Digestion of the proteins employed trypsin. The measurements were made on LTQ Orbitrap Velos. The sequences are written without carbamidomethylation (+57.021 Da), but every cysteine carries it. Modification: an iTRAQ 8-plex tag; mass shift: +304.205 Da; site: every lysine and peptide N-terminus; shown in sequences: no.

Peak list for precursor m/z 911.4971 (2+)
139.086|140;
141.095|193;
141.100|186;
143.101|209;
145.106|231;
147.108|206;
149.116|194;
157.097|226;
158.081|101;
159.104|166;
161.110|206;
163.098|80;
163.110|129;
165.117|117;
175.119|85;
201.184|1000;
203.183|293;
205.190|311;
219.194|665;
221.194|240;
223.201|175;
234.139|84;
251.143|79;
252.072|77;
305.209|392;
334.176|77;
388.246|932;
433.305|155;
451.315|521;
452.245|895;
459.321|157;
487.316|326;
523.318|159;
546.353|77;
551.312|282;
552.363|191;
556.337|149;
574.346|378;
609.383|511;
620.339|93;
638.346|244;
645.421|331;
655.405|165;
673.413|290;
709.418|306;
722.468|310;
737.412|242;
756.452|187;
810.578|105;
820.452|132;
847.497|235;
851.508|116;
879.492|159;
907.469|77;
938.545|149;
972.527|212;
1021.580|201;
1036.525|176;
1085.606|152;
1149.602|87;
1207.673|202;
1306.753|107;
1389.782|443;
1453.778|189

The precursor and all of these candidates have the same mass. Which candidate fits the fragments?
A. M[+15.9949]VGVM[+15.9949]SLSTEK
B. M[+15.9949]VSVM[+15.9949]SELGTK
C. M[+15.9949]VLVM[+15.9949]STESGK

Option B, M[+15.9949]VSVM[+15.9949]SELGTK. The matched b and y ions number 3 for A, 10 for B and 3 for C.

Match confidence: 99%
Identified fragments: 452.245: b1; 451.315: y1; 609.383: y3; 305.209: tag ion; 574.346: b3-CH4SO; 487.316: b2-CH4SO; 722.468: y4; 709.418: a4; 673.413: b4-CH4SO; 551.312: b2; 638.346: b3; 737.412: b4; 1207.673: y9-CH4SO; 1021.580: y7-CH4SO; 552.363: y2; 1036.525: b7-CH4SO; 879.492: precursor-CH4SO^2; 523.318: a2; 433.305: y1-H2O; 938.545: y6; 820.452: b5-CH4SO; 851.508: y5; 620.339: b3-H2O; 1149.602: b8-CH4SO